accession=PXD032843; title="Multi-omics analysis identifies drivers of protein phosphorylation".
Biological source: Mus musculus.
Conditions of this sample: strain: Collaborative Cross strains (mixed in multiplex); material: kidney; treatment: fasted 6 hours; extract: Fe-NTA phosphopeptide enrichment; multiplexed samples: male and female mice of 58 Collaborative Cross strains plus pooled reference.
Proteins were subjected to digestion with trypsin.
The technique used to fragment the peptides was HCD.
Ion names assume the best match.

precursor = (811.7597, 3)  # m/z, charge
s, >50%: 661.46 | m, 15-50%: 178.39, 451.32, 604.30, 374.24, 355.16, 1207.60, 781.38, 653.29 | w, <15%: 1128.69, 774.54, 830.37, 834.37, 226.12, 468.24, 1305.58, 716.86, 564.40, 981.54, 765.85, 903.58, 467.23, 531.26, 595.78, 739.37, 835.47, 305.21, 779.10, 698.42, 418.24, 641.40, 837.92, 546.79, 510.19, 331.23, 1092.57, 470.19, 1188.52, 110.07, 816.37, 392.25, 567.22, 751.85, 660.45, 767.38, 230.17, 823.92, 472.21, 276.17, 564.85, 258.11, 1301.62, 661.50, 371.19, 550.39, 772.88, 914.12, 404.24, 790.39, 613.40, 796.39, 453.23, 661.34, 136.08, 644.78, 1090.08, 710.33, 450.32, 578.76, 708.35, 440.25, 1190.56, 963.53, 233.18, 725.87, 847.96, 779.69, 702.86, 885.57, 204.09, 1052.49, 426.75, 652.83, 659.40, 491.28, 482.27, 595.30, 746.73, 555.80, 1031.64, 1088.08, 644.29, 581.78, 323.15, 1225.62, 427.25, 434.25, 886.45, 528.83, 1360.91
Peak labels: 110.07 is Imm-H; 226.12 is int. PQ; 258.11 is int. QE; 305.21 is tag ion; 323.15 is int. GHQ; 331.23 is y3 2+; 355.16 is int. PQE; 371.19 is int. QEI; 418.24 is b6-H3PO4 2+; 451.32 is y1; 467.23 is b6 2+; 468.24 is int. PQEI; 470.19 is int. QEDP; 472.21 is b1; 482.27 is b7-H3PO4 2+; 510.19 is int. HQED; 531.26 is b7 2+; 546.79 is b8-H3PO4 2+; 564.40 is y2; 564.85 is y7 2+; 595.78 is b8 2+; 604.30 is b9-H3PO4 2+; 641.40 is b4-H3PO4; 644.29 is b9-H2O 2+; 644.78 is b9-NH3 2+; 652.83 is b10-H3PO4 2+; 653.29 is b9 2+; 661.46 is y3; 698.42 is b5-H3PO4; 716.86 is b11-H3PO4 2+; 739.37 is b4; 765.85 is b11 2+; 774.54 is y4; 779.10 is precursor-H3PO4 3+; 781.38 is b12-H3PO4 2+; 796.39 is b5; 830.37 is b12 2+; 835.47 is b6-H3PO4; 837.92 is b13-H3PO4 2+; 847.96 is y12 2+; 885.57 is y5-H2O; 886.45 is b14-H3PO4 2+; 903.58 is y5; 963.53 is b7-H3PO4; 981.54 is y15 2+; 1031.64 is y6; 1092.57 is b8-H3PO4; 1128.69 is y7; 1207.60 is b9-H3PO4; 1305.58 is b9
Call: [TMTpro]-S[Phospho]PGLGHQEDPQEIPLK[TMTpro]
Conf.: confident, 99%
Modifications: a TMTpro tag on the N-terminus, phosphorylation on S1 and a TMTpro tag on K16; Chemical formula: C92[13C]14H172N23[15N]4O35P; Intensity explained: 71%; Bonds covered: 13 of 15; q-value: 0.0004; Species: Mus musculus; Order taken from the database: P2-L4